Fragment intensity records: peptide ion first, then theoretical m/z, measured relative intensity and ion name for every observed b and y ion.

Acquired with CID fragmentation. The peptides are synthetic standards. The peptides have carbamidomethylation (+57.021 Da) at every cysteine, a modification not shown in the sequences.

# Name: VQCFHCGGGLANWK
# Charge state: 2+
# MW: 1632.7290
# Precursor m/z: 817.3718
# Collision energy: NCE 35
Peak m/z & intensity & ion \\
703.808 & 100 & y(12)++ \\
962.451 & 66 & y(9) \\
1099.510 & 49 & y(10) \\
802.421 & 40 & y(8) \\
1301.551 & 39 & b(12) \\
1187.508 & 38 & b(11) \\
1406.609 & 30 & y(12) \\
672.292 & 30 & b(5) \\
1116.471 & 27 & b(10) \\
1246.579 & 22 & y(11) \\
744.319 & 21 & b(13)++ \\
550.259 & 19 & y(10)++ \\
1487.631 & 19 & b(13) \\
388.165 & 16 & b(3) \\
518.272 & 15 & y(4) \\
447.235 & 15 & y(3) \\
745.399 & 15 & y(7) \\
333.192 & 14 & y(2) \\
946.366 & 13 & b(8) \\
832.323 & 13 & b(6) \\
688.378 & 11 & y(6) \\
1003.387 & 11 & b(9) \\
889.344 & 10 & b(7) \\
631.356 & 10 & y(5) \\
651.279 & 10 & b(12)++ \\
558.739 & 9 & b(10)++ \\
502.197 & 9 & b(9)++ \\
445.176 & 8 & b(7)++ \\
535.233 & 8 & b(4) \\
594.258 & 6 & b(11)++ \\
373.203 & 3 & y(7)++ \\
623.793 & 3 & y(11)++ \\
481.729 & 2 & y(9)++ \\
473.687 & 2 & b(8)++ \\

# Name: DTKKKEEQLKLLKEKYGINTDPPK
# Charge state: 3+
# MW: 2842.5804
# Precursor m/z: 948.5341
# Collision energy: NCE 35
Peak m/z & intensity & ion \\
341.218 & 100 & y(3) \\
1194.678 & 58 & b(20)++ \\
920.549 & 35 & b(15)++ \\
1004.505 & 26 & y(9) \\
1186.165 & 23 & y(20)++ \\
993.075 & 20 & y(17)++ \\
841.441 & 18 & y(8) \\
1122.118 & 18 & y(19)++ \\
1002.080 & 17 & b(16)++ \\
727.932 & 17 & b(12)++ \\
856.501 & 16 & b(14)++ \\
1087.133 & 16 & b(18)++ \\
1261.642 & 15 & y(11) \\
1144.155 & 14 & b(19)++ \\
1132.600 & 11 & y(10) \\
671.336 & 11 & y(6) \\
671.390 & 11 & b(11)++ \\
791.980 & 9 & b(13)++ \\
1057.596 & 8 & y(18)++ \\
1030.591 & 7 & b(17)++ \\
1454.858 & 7 & b(12) \\
1300.718 & 6 & b(22)++ \\
1100.595 & 6 & b(9) \\
1228.690 & 6 & b(10) \\
1389.737 & 5 & y(12) \\
784.420 & 5 & y(7) \\
859.452 & 5 & b(7) \\
987.511 & 5 & b(8) \\
808.456 & 4 & y(14)++ \\
473.272 & 4 & b(4) \\
929.046 & 3 & y(16)++ \\
601.367 & 3 & b(5) \\
1341.774 & 3 & b(11) \\
872.504 & 3 & y(15)++ \\
614.848 & 3 & b(10)++ \\
730.409 & 2 & b(6) \\
695.372 & 2 & y(12)++ \\
557.293 & 2 & y(5) \\
1502.821 & 2 & y(13) \\
751.914 & 2 & y(13)++ \\
456.245 & 2 & y(4) \\
1582.953 & 2 & b(13) \\
1615.905 & 1 & y(14) \\
1711.995 & 1 & b(14) \\
550.801 & 1 & b(9)++ \\
1840.090 & 1 & b(15) \\
345.177 & 1 & b(3) \\
1349.245 & 1 & b(23)++ \\
421.224 & 1 & y(8)++ \\
494.259 & 1 & b(8)++ \\
1364.784 & 1 & y(23)++ \\
1744.000 & 1 & y(15) \\
301.187 & 1 & b(5)++ \\
430.230 & 1 & b(7)++ \\
279.150 & 1 & y(5)++ \\
1857.084 & 1 & y(16) \\
336.172 & 1 & y(6)++ \\
1985.143 & 1 & y(17) \\

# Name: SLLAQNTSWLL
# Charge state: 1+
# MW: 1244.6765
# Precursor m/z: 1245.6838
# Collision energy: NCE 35
Peak m/z & intensity & ion \\
1114.589 & 100 & b(10) \\
1001.505 & 64 & b(9) \\
815.426 & 12 & b(8) \\
728.394 & 11 & b(7) \\
1045.568 & 9 & y(9) \\
932.484 & 9 & y(8) \\
733.388 & 8 & y(6) \\
861.446 & 7 & y(7) \\
627.346 & 6 & b(6) \\
513.303 & 2 & b(5) \\
385.245 & 1 & b(4) \\
431.265 & 1 & y(3) \\
619.345 & 1 & y(5) \\

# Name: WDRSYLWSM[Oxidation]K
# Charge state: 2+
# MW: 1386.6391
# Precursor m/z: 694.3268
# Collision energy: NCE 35
Peak m/z & intensity & ion \\
543.774 & 100 & y(8)++ \\
1007.473 & 90 & b(7) \\
821.394 & 64 & b(6) \\
1094.505 & 35 & b(8) \\
381.180 & 30 & y(3) \\
567.260 & 29 & y(4) \\
1241.541 & 24 & b(9) \\
680.344 & 16 & y(5) \\
708.310 & 13 & b(5) \\
294.148 & 10 & y(2) \\
458.215 & 9 & b(3) \\
601.287 & 9 & y(9)++ \\
545.247 & 8 & b(4) \\
621.274 & 8 & b(9)++ \\
930.439 & 8 & y(7) \\
504.240 & 6 & b(7)++ \\
547.756 & 4 & b(8)++ \\
843.407 & 4 & y(6) \\
1086.540 & 2 & y(8) \\
302.114 & 2 & b(2) \\
422.207 & 1 & y(6)++ \\
1201.567 & 1 & y(9) \\
411.201 & 1 & b(6)++ \\
340.675 & 1 & y(5)++ \\
354.659 & 1 & b(5)++ \\

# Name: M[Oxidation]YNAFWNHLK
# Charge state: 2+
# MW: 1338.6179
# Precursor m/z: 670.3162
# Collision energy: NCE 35
Peak m/z & intensity & ion \\
844.446 & 100 & y(6) \\
697.378 & 97 & y(5) \\
915.484 & 84 & y(7) \\
1029.526 & 82 & y(8) \\
511.299 & 61 & y(4) \\
496.186 & 59 & b(4) \\
643.254 & 57 & b(5) \\
311.106 & 44 & b(2) \\
425.149 & 39 & b(3) \\
1193.520 & 38 & b(9) \\
260.197 & 35 & y(2) \\
397.256 & 25 & y(3) \\
1080.436 & 19 & b(8) \\
597.263 & 19 & b(9)++ \\
829.334 & 17 & b(6) \\
458.245 & 15 & y(7)++ \\
515.267 & 11 & y(8)++ \\
943.377 & 9 & b(7) \\
1192.590 & 9 & y(9) \\
349.193 & 7 & y(5)++ \\
422.727 & 4 & y(6)++ \\

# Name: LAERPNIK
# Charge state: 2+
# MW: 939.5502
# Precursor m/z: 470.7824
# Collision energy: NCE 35
Peak m/z & intensity & ion \\
794.452 & 100 & b(7) \\
681.368 & 46 & b(6) \\
414.240 & 45 & y(7)++ \\
756.436 & 45 & y(6) \\
627.394 & 28 & y(5) \\
827.473 & 23 & y(7) \\
185.128 & 18 & b(2) \\
147.113 & 16 & y(1) \\
397.730 & 16 & b(7)++ \\
314.171 & 14 & b(3) \\
314.200 & 14 & y(5)++ \\
378.722 & 13 & y(6)++ \\
260.197 & 11 & y(2) \\
341.188 & 8 & b(6)++ \\
374.240 & 5 & y(3) \\
567.325 & 4 & b(5) \\
284.166 & 1 & b(5)++ \\
471.293 & 1 & y(4) \\
470.272 & 1 & b(4) \\

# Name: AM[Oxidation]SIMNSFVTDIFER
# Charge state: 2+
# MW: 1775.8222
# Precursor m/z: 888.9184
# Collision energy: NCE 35
Peak m/z & intensity & ion \\
780.389 & 100 & y(6) \\
879.457 & 71 & y(7) \\
1358.641 & 65 & y(11) \\
1227.600 & 58 & y(10) \\
1026.526 & 48 & y(8) \\
451.230 & 47 & y(3) \\
1113.557 & 44 & y(9) \\
679.341 & 34 & y(5) \\
1558.757 & 24 & y(13) \\
564.314 & 23 & y(4) \\
1326.607 & 18 & b(12) \\
997.448 & 15 & b(9) \\
1213.523 & 13 & b(11) \\
664.279 & 11 & b(6) \\
1471.725 & 11 & y(12) \\
853.400 & 10 & y(14)++ \\
751.311 & 10 & b(7) \\
304.162 & 9 & y(2) \\
419.196 & 8 & b(4) \\
1473.675 & 8 & b(13) \\
1098.496 & 7 & b(10) \\
1602.718 & 6 & b(14) \\
550.236 & 5 & b(5) \\
306.112 & 4 & b(3) \\
898.380 & 3 & b(8) \\
736.366 & 2 & y(12)++ \\
440.232 & 1 & y(7)++ \\
614.304 & 1 & y(10)++ \\
557.282 & 1 & y(9)++ \\
1705.792 & 1 & y(14) \\

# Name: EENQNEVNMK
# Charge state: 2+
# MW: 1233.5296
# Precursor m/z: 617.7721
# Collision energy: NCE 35
Peak m/z & intensity & ion \\
392.196 & 100 & y(3) \\
491.265 & 71 & y(4) \\
734.350 & 67 & y(6) \\
488.729 & 49 & y(8)++ \\
278.153 & 25 & y(2) \\
976.452 & 24 & y(8) \\
862.409 & 12 & y(7) \\
843.348 & 9 & b(7) \\
744.279 & 7 & b(6) \\
1088.431 & 6 & b(9) \\
501.194 & 6 & b(4) \\
553.251 & 5 & y(9)++ \\
431.708 & 5 & y(7)++ \\
259.092 & 4 & b(2) \\
373.135 & 4 & b(3) \\
957.391 & 3 & b(8) \\
1105.494 & 1 & y(9) \\
620.307 & 1 & y(5) \\